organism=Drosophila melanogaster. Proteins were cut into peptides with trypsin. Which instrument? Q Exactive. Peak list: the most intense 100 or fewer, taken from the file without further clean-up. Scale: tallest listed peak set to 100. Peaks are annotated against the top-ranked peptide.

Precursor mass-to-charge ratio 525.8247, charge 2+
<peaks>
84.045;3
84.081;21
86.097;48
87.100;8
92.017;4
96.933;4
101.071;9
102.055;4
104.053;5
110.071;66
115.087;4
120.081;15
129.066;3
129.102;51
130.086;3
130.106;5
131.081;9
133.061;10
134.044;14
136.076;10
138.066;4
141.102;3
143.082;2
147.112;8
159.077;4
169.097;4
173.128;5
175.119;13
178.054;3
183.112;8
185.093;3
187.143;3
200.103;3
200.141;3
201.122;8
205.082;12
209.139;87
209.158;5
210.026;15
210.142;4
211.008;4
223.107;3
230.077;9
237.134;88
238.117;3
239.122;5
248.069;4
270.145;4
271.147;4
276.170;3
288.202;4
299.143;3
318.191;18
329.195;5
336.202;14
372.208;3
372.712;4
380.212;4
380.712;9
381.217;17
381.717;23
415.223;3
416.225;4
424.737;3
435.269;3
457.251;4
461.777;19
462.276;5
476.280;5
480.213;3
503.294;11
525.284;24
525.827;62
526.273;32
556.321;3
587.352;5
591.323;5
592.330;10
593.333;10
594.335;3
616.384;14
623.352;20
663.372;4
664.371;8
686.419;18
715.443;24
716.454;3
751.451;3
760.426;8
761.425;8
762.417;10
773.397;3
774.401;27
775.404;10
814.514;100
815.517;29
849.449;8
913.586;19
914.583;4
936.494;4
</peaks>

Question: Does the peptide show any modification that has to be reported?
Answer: Modifications to report: none.

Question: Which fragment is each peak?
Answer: 147.112 is y1 +K, 503.294 is y4 +AER, 616.384 is y5 +I, 715.443 is y6 +V, 814.514 is y7 +V, 913.586 is y8 +V, 237.134 is b2 +HV, 336.202 is b3 +V, 435.269 is b4 +V, 129.102 is y1-H2O, 130.086 is y1-NH3, 415.223 is y3-NH3, 318.191 is b3-H2O, 209.139 is a2, 525.827 is p++, 84.045 is immonium E-H2O, 84.081 is immonium K-NH3, 86.097 is immonium L/I, 102.055 is immonium E, 110.071 is immonium H, 87.100 is immonium L/I 13C, 130.106 is y1-H2O 13C, 210.142 is a2 13C, 815.517 is y7 13C, 914.583 is y8 13C

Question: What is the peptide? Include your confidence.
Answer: HVVVIAERK
Estimated probability: 99%

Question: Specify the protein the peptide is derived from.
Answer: Small ribosomal subunit protein eS7 (RpS7, Q9VA91), residues 89 to 97 (shared; other genes: 1).

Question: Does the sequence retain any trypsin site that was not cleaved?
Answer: Cleavage was missed after R8, for a total of 1.

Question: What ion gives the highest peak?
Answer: m/z 814.514 is y7: the last 7 residues (VVIAERK), charge 1+.

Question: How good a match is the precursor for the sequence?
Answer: The m/z calculates to 525.8246, so the error is +0.3 ppm.